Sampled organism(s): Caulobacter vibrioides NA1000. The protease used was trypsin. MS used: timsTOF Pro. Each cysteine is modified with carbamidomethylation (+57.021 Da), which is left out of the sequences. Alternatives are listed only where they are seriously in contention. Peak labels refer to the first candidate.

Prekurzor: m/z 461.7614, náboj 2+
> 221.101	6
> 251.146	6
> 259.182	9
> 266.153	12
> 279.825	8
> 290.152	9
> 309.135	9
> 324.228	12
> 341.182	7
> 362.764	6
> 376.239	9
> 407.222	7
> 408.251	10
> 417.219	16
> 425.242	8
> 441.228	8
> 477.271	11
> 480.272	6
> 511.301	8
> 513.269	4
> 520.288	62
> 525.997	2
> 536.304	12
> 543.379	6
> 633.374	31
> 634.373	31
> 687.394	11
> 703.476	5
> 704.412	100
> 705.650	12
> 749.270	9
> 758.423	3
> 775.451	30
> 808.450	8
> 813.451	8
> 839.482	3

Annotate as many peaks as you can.
y4 (520.288), y5 (633.374), y6 (704.412), y7 (775.451), b3 (290.152), y6-NH3 (687.394), y7-NH3 (758.423), int. ALMT (417.219)

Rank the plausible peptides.
FAALMTLR (prob. 99%)